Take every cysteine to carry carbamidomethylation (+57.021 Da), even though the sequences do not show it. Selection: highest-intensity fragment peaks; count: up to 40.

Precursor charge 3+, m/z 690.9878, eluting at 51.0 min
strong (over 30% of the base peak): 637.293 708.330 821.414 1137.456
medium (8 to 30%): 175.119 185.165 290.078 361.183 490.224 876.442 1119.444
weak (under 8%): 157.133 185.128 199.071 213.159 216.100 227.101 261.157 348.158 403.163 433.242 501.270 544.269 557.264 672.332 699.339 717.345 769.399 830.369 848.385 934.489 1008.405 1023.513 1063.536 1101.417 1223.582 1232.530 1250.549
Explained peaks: y1 = 175.119, y3 = 361.183, y4 = 490.224, y5 = 637.293, y6 = 708.330, y7 = 821.414, y8 = 934.489, y9 = 1063.536, y10 = 1223.582, b6 = 501.270, b8 = 717.345, b9 = 848.385, b10 = 1008.405, b11 = 1137.456, b12 = 1250.549, b8-H2O = 699.339, b9-H2O = 830.369, b11-H2O = 1119.444, b12-H2O = 1232.530, internal LA-CO = 157.133, internal LA = 185.128, internal GGT = 216.100, internal CE = 290.078, internal CEI = 403.163
Proposed sequence: LGGTTADTMCEILAFEADR
Reliability: 0.99
Also possible: -
PTMs: only the fixed ones | Molecular formula: C86H139N23O32S2 | Explained intensity: 83% | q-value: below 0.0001

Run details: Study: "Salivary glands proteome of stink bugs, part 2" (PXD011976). The specimen is from Nezara viridula. Conditions of this sample: material: salivary glands; sex and stage: mature female; extract: soluble protein extract, trypsin digest. Protein digestion was performed with trypsin. Run on Q Exactive Plus.